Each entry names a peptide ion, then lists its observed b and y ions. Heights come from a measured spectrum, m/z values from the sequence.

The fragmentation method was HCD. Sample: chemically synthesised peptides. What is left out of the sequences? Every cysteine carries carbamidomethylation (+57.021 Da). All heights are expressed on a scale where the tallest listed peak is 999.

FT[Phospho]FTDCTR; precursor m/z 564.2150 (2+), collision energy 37
175.119 180 y1
276.167 70 y2
329.090 30 b2
436.197 589 y3
551.224 440 y4
652.272 999 y5
799.340 549 y6

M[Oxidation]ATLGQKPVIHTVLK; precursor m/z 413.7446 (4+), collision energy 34
147.113 999 y1
219.080 170 b2
260.197 649 y2
299.190 190 y5^2
302.864 120 y8^3
355.732 160 y6^2
359.265 180 y3
405.266 80 y7^2
407.256 150 y11^3
444.950 50 y12^3
453.792 549 y8^2
460.313 490 y4
502.312 100 y14^3
517.840 150 y9^2
528.299 110 b10^2
597.372 440 y5
610.380 160 y11^2
666.922 60 y12^2
710.456 470 y6
809.524 190 y7
906.577 470 y8

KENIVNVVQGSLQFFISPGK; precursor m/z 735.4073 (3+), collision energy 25
147.113 80 y1
204.134 70 y2
258.145 20 b2
301.187 849 y3
349.695 130 b6^2
372.188 20 b3
388.219 999 y4
398.224 30 y7^2
399.229 280 b7^2
448.764 190 b8^2
462.253 50 y8^2
485.272 100 b4
501.303 230 y5
512.793 60 b9^2
518.795 40 y9^2
541.304 120 b10^2
562.311 80 y10^2
584.340 200 b5
584.820 80 b11^2
641.362 50 b12^2
648.372 340 y6
654.851 190 y12^2
698.383 470 b6
704.385 110 y13^2
705.391 120 b13^2
778.925 180 b14^2
795.440 549 y7
797.452 939 b7
852.459 130 b15^2
860.475 40 y16^2
896.520 500 b8
909.001 70 b16^2
923.499 589 y8
952.517 80 b17^2
1024.579 170 b9
1036.583 150 y9
1081.600 60 b10
1123.615 110 y10
1168.632 100 b11
1180.636 390 y11
1281.716 80 b12
1308.695 430 y12
1407.763 30 y13
1409.775 40 b13

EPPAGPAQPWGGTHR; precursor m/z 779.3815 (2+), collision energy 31
175.119 110 y1
227.103 60 b2
312.178 40 y2
324.155 20 b3
395.193 20 b4
405.704 20 y7^2
413.226 20 y3
452.214 20 b5
470.247 40 y4
527.268 110 y5
553.778 70 y10^2
582.289 90 y11^2
620.304 10 b7
666.334 120 y13^2
713.348 50 y6
714.860 240 y14^2
748.362 40 b8
810.401 999 y7
938.459 130 y8
1009.496 70 y9
1106.549 340 y10
1163.570 240 y11
1234.608 110 y12
1331.660 320 y13

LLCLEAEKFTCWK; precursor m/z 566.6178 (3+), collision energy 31
147.113 130 y1
227.175 190 b2
333.192 110 y2
387.206 70 b3
435.221 40 y6^2
493.223 70 y3
535.260 80 y8^2
594.270 120 y4
599.782 80 y9^2
656.324 190 y10^2
736.339 999 y11^2
741.339 220 y5
792.881 330 y12^2
869.434 130 y6
998.476 100 y7
1069.514 210 y8
1198.556 230 y9
1311.640 80 y10

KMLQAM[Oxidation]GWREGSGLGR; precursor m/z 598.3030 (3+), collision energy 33
175.119 488 y1
232.140 70 y2
260.143 186 b2
345.224 46 y3
373.227 116 b3
402.246 70 y4
416.225 70 y8^2
489.278 46 y5
509.265 70 y9^2
537.776 302 y10^2
546.299 209 y6
611.293 93 y11^2
646.812 372 y12^2
675.342 163 y7
710.841 511 y13^2
767.383 999 y14^2
832.903 651 y15^2

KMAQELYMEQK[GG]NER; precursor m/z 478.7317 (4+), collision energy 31
175.119 270 y1
260.143 40 b2
294.644 70 b5^2
304.162 130 y2
331.180 90 b3
394.704 80 y5^2
418.204 430 y3
442.215 280 y9^3
459.238 300 b4
498.238 50 b8^2
524.746 500 y7^2
588.281 999 b5
606.277 569 y8^2
660.342 430 y4
701.365 240 b6
727.341 40 y10^2
788.401 500 y5
864.428 50 b7
917.444 829 y6
995.469 70 b8
1048.484 220 y7

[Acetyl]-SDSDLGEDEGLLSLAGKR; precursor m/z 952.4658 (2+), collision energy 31
175.119 440 y1
245.077 120 b2
332.109 190 b3
360.235 390 y3
431.272 290 y4
447.136 819 b4
522.314 120 y10^2
544.357 170 y5
560.220 300 b5
579.828 220 y11^2
617.241 340 b6
631.389 589 y6
644.349 70 y12^2
672.859 310 y13^2
729.402 220 y14^2
744.473 380 y7
746.284 170 b7
830.431 200 y16^2
857.557 70 y8
887.945 110 y17^2
914.578 789 y9
1043.621 739 y10
1158.648 919 y11
1287.690 180 y12
1344.712 999 y13
1457.796 120 y14